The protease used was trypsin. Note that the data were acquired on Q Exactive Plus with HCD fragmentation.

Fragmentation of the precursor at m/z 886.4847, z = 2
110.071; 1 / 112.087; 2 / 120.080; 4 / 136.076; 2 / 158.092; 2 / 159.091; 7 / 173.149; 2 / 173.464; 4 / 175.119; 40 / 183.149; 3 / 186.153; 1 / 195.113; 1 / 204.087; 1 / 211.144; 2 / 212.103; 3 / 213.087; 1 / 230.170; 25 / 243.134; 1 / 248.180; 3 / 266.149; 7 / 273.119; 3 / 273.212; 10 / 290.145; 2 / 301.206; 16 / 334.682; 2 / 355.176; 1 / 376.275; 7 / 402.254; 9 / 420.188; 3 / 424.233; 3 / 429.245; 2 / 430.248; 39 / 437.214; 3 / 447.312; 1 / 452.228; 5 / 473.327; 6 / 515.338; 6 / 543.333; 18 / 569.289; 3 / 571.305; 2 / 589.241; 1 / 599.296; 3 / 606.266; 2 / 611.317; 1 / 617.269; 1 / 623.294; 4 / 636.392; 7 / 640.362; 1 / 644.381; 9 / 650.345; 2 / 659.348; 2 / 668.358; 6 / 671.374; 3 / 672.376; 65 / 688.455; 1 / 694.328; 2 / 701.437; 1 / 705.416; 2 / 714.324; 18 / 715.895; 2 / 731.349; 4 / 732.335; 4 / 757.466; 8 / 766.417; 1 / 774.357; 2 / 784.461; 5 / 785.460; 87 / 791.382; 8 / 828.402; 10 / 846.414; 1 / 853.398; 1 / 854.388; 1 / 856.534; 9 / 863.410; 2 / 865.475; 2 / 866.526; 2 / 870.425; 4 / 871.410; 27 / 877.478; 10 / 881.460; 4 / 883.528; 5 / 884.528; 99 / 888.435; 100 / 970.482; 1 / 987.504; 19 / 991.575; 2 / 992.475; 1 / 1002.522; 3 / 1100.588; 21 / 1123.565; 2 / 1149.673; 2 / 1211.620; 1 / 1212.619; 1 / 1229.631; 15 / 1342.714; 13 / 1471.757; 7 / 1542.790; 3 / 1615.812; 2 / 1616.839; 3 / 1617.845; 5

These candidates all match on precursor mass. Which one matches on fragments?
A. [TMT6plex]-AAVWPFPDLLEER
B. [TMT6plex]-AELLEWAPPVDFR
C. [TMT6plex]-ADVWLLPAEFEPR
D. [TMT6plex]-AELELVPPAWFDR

D, [TMT6plex]-AELELVPPAWFDR. Matched b and y ions: 3 for A, 10 for B, 3 for C and 19 for D.

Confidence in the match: firm, 99%
Annotated peaks: [(112.087, "immonium R-NH3"), (120.080, "immonium F"), (158.092, "y1-NH3"), (159.091, "immonium W"), (175.119, "y1"), (195.113, "PP internal"), (230.170, "whole tag"), (243.134, "EL internal"), (266.149, "PPA internal"), (273.119, "y2-NH3"), (273.212, "a1"), (290.145, "y2"), (301.206, "b1"), (355.176, "PAW internal"), (402.254, "a2"), (420.188, "y3-NH3"), (430.248, "b2"), (437.214, "y3"), (452.228, "PPAW internal"), (515.338, "a3"), (543.333, "b3"), (599.296, "PPAWF internal"), (606.266, "y4-NH3"), (617.269, "PAWFD internal"), (623.294, "y4"), (644.381, "a4"), (672.376, "b4"), (694.328, "y5"), (714.324, "PPAWFD internal"), (757.466, "a5"), (774.357, "y6-NH3"), (785.460, "b5"), (791.382, "y6"), (856.534, "a6"), (870.425, "y7-H2O"), (871.410, "y7-NH3"), (877.478, "prec-H2O^2"), (884.528, "b6"), (888.435, "y7"), (970.482, "y8-NH3"), (987.504, "y8"), (1100.588, "y9"), (1149.673, "b9"), (1211.620, "y10-H2O"), (1212.619, "y10-H2O+i"), (1229.631, "y10"), (1342.714, "y11"), (1471.757, "y12")]